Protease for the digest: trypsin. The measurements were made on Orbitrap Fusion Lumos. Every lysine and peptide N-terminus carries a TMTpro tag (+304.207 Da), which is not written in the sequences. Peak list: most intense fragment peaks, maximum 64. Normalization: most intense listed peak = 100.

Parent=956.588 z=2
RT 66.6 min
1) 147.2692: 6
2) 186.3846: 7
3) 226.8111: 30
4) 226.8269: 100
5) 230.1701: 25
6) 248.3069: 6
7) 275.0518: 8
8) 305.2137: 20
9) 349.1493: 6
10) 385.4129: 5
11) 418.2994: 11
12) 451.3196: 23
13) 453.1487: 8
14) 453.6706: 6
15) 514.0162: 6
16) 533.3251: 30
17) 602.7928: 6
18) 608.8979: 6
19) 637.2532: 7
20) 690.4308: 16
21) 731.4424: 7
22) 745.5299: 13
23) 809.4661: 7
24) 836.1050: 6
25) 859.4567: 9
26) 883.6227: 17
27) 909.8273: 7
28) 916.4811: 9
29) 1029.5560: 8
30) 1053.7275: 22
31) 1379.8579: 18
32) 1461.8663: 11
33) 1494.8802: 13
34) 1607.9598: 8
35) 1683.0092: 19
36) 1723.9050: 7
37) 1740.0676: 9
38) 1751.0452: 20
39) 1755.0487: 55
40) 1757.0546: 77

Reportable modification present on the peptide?
No, nothing to report.

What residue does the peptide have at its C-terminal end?
Lysine, K.

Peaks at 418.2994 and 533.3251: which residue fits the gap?
The step is 115.0257; aspartate (D) has residue mass 115.0269 and matches it.

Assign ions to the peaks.
533.3251 b2, 451.3196 y1, 1053.7275 y4, 305.2137 intact tag, 1379.8579 y6, 883.6227 y2, 690.4308 y6(2+), 1494.8802 y7, 1461.8663 b7, 418.2994 b1, 859.4567 b4, 916.4811 b5, 1029.5560 b6, 731.4424 b7(2+), 608.8979 y5(2+)

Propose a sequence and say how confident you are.
- LDYYGLKK 0.99

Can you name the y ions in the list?
y1, y2, y4, y5, y6 and y7.

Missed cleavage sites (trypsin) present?
1, C-terminal to K7.

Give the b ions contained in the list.
b1, b2, b4, b5, b6 and b7.

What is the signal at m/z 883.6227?
Identity of m/z 883.6227: y2 - the last 2 residues (KK), charge 1+.